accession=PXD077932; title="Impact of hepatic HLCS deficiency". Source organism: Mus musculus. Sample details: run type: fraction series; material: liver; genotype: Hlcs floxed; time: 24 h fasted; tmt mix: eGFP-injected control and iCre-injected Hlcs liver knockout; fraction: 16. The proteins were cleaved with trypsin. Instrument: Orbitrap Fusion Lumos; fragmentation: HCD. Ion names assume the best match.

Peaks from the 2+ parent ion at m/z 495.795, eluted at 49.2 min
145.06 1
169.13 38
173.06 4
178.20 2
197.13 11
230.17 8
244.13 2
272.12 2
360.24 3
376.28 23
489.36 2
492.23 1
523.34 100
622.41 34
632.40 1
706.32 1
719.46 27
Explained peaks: 376.28 [y1+], 523.34 [y2+], 622.41 [y3+], 719.46 [y4+], 360.24 [y4++], 173.06 [b2+], 272.12 [b3+], 145.06 [a2+], 244.13 [a3+], 169.13 [int. VP-CO], 197.13 [int. VP], 230.17 [cleaved tag]
Peptide: DGVPVFK(+229.16)
Conf.: firm
Could also be: none found
Modifications: a TMT 6/10/11-plex tag on K7
Calculated mass: 989.5749 Da
Bond coverage: 5 of 6
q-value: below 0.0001
Protein: Cytosolic 10-formyltetrahydrofolate dehydrogenase (Aldh1l1, Q8R0Y6)
Location: 49-55
Species: Mus musculus
Neutral mass: 989.575 Da
Order taken from the database: D1-G2